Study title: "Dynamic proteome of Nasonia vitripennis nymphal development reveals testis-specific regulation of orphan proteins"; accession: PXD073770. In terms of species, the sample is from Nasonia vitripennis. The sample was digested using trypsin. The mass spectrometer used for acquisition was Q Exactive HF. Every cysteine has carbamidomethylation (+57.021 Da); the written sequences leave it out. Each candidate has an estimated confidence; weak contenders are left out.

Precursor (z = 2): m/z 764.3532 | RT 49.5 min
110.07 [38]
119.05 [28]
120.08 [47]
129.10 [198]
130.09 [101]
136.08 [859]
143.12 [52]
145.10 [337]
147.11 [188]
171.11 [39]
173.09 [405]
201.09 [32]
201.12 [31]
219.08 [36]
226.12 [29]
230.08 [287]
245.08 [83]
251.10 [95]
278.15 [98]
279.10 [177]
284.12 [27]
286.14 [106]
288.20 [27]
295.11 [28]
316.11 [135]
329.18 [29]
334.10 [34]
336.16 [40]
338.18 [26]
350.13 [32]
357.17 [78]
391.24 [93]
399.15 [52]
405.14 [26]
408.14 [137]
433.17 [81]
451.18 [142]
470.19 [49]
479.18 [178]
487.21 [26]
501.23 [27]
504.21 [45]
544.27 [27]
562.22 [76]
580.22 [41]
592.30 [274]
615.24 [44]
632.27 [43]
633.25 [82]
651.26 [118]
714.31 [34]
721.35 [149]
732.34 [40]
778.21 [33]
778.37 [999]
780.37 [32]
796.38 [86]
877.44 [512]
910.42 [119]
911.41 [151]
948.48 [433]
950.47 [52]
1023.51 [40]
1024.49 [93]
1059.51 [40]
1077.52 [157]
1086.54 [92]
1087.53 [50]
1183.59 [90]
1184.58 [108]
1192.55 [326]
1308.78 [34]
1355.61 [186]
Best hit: TAYDEAVGSNELMK
Posterior probability: 99%
PTMs: none
Explained intensity: 73%
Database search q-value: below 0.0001
Neutral mass: 1526.692 Da
Fragment assignments: [(129.10, "y1-H2O"), (130.09, "y1-NH3"), (136.08, "Y immonium"), (143.12, "int(AV-CO)"), (145.10, "a2"), (147.11, "y1"), (171.11, "int(AV)"), (173.09, "b2"), (201.09, "int(EA)"), (245.08, "int(DE)"), (251.10, "int(YD-CO)"), (278.15, "y2"), (279.10, "int(YD)"), (316.11, "int(DEA)"), (336.16, "b3"), (350.13, "int(AYD)"), (357.17, "int(NEL)"), (391.24, "y3"), (408.14, "int(YDE)"), (433.17, "b4-H2O"), (451.18, "b4"), (479.18, "int(AYDE)"), (562.22, "b5-H2O"), (580.22, "b5"), (633.25, "b6-H2O"), (651.26, "b6"), (721.35, "y6"), (778.37, "y7"), (877.44, "y8"), (948.48, "y9"), (1059.51, "y10-H2O"), (1077.52, "y10"), (1192.55, "y11"), (1355.61, "y12")]